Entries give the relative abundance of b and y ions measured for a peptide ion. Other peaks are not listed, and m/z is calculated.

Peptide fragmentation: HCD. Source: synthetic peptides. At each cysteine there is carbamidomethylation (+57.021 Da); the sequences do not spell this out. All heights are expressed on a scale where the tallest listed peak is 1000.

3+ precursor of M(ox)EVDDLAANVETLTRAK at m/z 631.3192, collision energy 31
147.1128;59 [y1] 218.1499;40 [y2] 277.0853;372 [b2] 345.2189;76 [y6^2]
374.2510;76 [y3] 376.1537;340 [b3] 409.7402;66 [y7^2] 459.2744;92 [y8^2]
475.2987;224 [y4] 491.1806;52 [b4] 516.2958;116 [y9^2] 551.8144;180 [y10^2]
587.3329;292 [y11^2] 588.3828;215 [y5] 606.2076;117 [b5] 643.8750;200 [y12^2]
689.4304;734 [y6] 701.3884;211 [y13^2] 719.2916;135 [b6] 758.9019;721 [y14^2]
790.3287;188 [b7] 808.4361;550 [y15^2] 818.4730;1000 [y7] 861.3658;110 [b8]
872.9574;123 [y16^2] 917.5414;278 [y8] 975.4088;83 [b9] 1031.5844;288 [y9]
1102.6215;222 [y10] 1173.6586;140 [y11]

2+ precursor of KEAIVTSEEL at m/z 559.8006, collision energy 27
132.1019;517 [y1] 258.1448;68 [b2] 261.1445;188 [y2] 321.6947;15 [b6^2]
329.1819;49 [b3] 390.1871;51 [y3] 429.7320;32 [b8^2] 442.2660;302 [b4]
477.2191;65 [y4] 494.2533;43 [b9^2] 541.3344;541 [b5] 578.2668;158 [y5]
642.3821;324 [b6] 677.3352;113 [y6] 729.4141;192 [b7] 858.4567;820 [b8]
987.4993;1000 [b9]

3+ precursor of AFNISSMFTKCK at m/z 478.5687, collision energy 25
147.1128;78 [y1] 219.1128;267 [b2] 307.1435;92 [y2] 333.1557;82 [b3]
451.2172;37 [y7^2] 494.7332;382 [y8^2] 536.2861;73 [y4] 551.2752;286 [y9^2]
608.2966;1000 [y10^2] 620.3038;22 [b6] 681.8309;189 [y11^2] 683.3545;77 [y5]
814.3950;31 [y6] 901.4270;75 [y7] 988.4590;289 [y8]

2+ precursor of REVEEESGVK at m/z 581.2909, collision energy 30
147.1128;683 [y1] 246.1812;98 [y2] 390.2347;414 [y4] 514.2620;120 [b4]
519.2773;83 [y5] 643.3046;129 [b5] 648.3199;107 [y6] 772.3472;349 [b6]
859.3792;110 [b7] 916.4007;1000 [b8] 1015.4691;862 [b9]

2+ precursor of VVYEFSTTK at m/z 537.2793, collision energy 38
147.1128;352 [y1] 199.1441;488 [b2] 248.1605;405 [y2] 349.2082;344 [y3]
436.2402;488 [y4] 583.3086;712 [y5] 712.3512;401 [y6] 875.4146;1000 [y7]
974.4829;159 [y8]

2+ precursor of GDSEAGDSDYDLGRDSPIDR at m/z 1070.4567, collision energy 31
175.1190;458 [y1] 260.0877;18 [b3] 290.1459;30 [y2] 389.1303;15 [b4]
460.1674;35 [b5] 500.2827;86 [y4] 572.2913;26 [y10^2] 587.3148;585 [y5]
632.2158;21 [b7] 653.8229;723 [y11^2] 702.3417;74 [y6] 711.3364;33 [y12^2]
719.2479;16 [b8] 754.8524;951 [y13^2] 812.3659;24 [y14^2] 834.2748;48 [b9]
840.8766;29 [y15^2] 876.3952;168 [y16^2] 940.9165;24 [y17^2] 984.4325;1000 [y18^2]
997.3381;15 [b10] 1028.5483;193 [y9] 1112.3651;84 [b11] 1225.4491;16 [b12]
1306.6385;36 [y11] 1438.5717;18 [b14] 1553.5986;207 [b15] 1640.6307;15 [b16]
1965.7944;74 [b19]

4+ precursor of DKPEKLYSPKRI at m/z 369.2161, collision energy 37
132.1019;7 [y1] 200.1114;33 [b5^3] 244.1292;156 [b2] 255.1535;10 [y6^3]
257.1790;408 [y4^2] 288.2030;169 [y2] 300.6950;229 [y5^2] 341.1819;18 [b3]
356.2054;39 [b6^2] 382.2267;109 [y6^2] 410.9117;74 [y10^3] 416.2980;312 [y3]
438.7687;64 [y7^2] 470.2245;13 [b4] 502.8162;68 [y8^2] 513.3508;1000 [y4]
567.3375;30 [y9^2] 600.3828;771 [y5] 615.8639;16 [y10^2] 763.4461;594 [y6]
876.5302;191 [y7] 1004.6251;13 [y8]

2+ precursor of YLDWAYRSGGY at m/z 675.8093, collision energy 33
182.0812;328 [y1] 239.1026;70 [y2] 277.1547;303 [b2] 296.1241;7 [y3]
383.1561;26 [y4] 392.1816;423 [b3] 480.2221;19 [y8^2] 539.2573;220 [y5]
578.2609;24 [b4] 702.3206;561 [y6] 773.3577;821 [y7] 959.4370;713 [y8]
968.4625;34 [b7] 1074.4640;1000 [y9] 1112.5160;12 [b9] 1169.5375;27 [b10]
1187.5480;122 [y10]